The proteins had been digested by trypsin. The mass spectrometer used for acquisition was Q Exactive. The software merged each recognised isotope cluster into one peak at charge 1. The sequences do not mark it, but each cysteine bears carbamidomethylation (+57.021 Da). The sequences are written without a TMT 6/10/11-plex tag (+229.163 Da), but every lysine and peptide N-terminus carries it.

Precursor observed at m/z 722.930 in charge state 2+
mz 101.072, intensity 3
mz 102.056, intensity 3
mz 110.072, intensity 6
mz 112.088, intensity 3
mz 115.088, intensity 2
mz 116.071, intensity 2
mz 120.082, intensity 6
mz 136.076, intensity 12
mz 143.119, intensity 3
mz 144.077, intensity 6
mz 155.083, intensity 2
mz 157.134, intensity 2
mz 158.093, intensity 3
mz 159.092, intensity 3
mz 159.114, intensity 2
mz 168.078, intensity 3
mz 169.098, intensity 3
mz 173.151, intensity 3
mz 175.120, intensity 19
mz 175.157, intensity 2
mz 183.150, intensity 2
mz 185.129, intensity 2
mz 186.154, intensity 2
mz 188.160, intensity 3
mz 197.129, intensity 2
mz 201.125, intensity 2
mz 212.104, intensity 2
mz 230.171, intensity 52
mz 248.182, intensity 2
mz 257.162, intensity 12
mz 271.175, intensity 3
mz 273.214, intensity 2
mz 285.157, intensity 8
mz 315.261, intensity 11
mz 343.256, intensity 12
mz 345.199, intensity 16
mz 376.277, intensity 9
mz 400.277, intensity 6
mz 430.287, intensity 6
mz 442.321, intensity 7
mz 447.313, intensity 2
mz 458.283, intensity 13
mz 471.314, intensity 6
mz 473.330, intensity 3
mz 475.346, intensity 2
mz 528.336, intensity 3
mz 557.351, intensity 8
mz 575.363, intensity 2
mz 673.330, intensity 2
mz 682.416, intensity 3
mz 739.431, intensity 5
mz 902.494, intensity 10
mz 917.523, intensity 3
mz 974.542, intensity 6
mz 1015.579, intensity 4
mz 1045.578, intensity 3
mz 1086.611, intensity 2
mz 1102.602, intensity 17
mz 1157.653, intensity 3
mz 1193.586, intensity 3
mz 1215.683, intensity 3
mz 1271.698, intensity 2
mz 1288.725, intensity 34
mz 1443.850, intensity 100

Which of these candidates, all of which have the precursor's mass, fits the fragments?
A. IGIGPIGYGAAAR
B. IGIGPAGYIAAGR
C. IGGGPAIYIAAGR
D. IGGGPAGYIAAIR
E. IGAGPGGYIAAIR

E; IGAGPGGYIAAIR. Count of matched b and y ions: 5 for A, 5 for B, 6 for C, 11 for D and 15 for E.

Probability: 0.99
Ion assignments: 112.088 [immonium R-NH3]; 136.076 [immonium Y]; 158.093 [y1-NH3]; 175.120 [y1]; 212.104 [GPG internal]; 230.171 [whole tag]; 271.175 [y2-NH3]; 315.261 [a1]; 343.256 [b1]; 400.277 [b2]; 471.314 [b3]; 528.336 [b4]; 682.416 [b6]; 739.431 [b7]; 902.494 [b8]; 917.523 [y9]; 974.542 [y10]; 1015.579 [b9]; 1045.578 [y11]; 1086.611 [b10]; 1102.602 [y12]; 1157.653 [b11]